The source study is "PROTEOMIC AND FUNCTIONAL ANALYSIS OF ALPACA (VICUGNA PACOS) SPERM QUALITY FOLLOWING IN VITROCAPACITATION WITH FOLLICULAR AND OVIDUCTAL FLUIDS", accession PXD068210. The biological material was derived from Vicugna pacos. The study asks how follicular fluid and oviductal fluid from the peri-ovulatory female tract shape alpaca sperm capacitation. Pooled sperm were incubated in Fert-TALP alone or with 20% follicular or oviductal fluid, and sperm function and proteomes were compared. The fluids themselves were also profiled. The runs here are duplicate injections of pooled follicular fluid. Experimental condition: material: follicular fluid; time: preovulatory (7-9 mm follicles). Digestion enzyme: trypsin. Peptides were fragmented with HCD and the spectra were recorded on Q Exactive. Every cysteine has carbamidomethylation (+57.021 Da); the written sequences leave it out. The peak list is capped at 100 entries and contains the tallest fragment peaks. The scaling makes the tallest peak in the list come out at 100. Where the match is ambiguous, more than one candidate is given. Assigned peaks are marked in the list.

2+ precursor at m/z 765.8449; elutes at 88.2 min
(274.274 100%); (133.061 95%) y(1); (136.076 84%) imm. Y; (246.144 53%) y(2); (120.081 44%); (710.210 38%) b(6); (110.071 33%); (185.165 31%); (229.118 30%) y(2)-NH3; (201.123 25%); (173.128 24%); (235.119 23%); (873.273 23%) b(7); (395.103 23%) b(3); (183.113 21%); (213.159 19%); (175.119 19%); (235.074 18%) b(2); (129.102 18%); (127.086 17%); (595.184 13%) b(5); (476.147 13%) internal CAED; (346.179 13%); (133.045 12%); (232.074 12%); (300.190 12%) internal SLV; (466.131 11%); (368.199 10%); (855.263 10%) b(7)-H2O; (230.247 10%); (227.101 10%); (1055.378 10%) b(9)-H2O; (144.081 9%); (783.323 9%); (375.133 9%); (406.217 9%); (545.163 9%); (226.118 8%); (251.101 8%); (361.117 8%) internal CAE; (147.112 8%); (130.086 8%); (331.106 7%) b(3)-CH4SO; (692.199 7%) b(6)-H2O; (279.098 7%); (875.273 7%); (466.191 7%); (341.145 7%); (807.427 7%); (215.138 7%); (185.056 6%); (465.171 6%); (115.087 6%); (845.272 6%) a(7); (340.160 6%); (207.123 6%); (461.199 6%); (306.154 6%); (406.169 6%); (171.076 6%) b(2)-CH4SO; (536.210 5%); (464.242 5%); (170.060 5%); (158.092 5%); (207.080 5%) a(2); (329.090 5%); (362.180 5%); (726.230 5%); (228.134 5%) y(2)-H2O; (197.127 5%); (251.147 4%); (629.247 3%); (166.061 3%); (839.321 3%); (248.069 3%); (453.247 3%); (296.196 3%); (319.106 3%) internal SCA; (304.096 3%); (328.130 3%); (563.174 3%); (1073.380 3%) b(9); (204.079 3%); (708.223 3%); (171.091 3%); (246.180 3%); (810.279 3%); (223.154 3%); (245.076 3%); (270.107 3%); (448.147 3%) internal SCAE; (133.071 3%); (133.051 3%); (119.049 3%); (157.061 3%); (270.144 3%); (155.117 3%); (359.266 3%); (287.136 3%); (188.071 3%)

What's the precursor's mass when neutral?
The value is 1529.675 Da, the product of (m/z − 1.00728) and 2.

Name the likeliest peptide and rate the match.
M(+15.99)SCAEDYLSLVLN (confidence 0.99)

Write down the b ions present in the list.
b2, b3, b5, b6, b7 and b9.

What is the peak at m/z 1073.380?
m/z 1073.380 is identified as b(9), representing the first 9 residues (MSCAEDYLS), charge 1+.